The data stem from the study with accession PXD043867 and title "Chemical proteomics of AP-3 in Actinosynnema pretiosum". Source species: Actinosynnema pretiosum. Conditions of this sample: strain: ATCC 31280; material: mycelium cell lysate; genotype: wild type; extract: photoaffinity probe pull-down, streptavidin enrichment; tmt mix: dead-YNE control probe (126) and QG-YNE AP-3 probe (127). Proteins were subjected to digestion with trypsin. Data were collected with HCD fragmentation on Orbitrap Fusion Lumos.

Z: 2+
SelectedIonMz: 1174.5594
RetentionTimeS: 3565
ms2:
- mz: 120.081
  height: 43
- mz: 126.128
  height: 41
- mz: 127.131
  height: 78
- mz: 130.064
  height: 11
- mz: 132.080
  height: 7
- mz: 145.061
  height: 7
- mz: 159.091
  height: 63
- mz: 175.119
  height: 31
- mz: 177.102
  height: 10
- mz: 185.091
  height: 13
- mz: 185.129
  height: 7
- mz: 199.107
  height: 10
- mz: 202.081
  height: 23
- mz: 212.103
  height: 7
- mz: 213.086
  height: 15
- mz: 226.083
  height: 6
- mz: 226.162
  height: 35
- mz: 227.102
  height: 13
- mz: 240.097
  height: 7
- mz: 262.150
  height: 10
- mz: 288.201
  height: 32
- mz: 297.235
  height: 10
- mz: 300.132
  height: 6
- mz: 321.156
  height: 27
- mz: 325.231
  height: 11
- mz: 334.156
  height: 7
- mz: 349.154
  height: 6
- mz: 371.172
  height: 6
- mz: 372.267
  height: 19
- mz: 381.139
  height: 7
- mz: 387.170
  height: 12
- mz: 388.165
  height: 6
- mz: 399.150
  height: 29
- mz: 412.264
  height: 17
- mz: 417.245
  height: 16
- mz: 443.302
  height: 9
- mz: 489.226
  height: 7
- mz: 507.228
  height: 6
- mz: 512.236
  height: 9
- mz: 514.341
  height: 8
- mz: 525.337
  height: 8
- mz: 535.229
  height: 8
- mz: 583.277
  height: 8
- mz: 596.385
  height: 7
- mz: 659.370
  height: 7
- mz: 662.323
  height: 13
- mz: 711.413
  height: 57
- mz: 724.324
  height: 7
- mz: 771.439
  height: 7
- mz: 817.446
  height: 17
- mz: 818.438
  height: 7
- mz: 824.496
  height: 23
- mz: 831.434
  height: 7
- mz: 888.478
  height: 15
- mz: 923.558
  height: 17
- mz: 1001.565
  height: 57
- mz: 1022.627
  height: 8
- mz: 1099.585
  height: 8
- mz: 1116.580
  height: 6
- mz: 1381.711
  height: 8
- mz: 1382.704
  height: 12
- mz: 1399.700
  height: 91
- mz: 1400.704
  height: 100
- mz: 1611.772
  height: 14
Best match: SGGFWTTPDPEGDLASALEELR
Conf.: very strong
Modified residues: none
Explained intensity: 52%
Protein: Carbamoyl phosphate synthase large chain (carB, A0AA45L512)
Position in protein: 405-426
Organism: Actinosynnema pretiosum
Stretches of unproven order: S1-G2, P8-D9, P10-G12, S16-A17, L18-E19
Identified fragments: 120.081 -> F immonium, 145.061 -> b2, 159.091 -> W immonium, 175.119 -> y1, 202.081 -> b3, 288.201 -> y2, 321.156 -> a4, 349.154 -> b4, 399.150 -> internal DPEG, 417.245 -> y3, 512.236 -> internal PEGDL, 535.229 -> b5, 659.370 -> y5, 817.446 -> y7, 888.478 -> y8, 1001.565 -> y9, 1116.580 -> y10, 1381.711 -> y13-H2O, 1382.704 -> y13-H2O 13C, 1399.700 -> y13, 1400.704 -> y13 13C, 1611.772 -> y15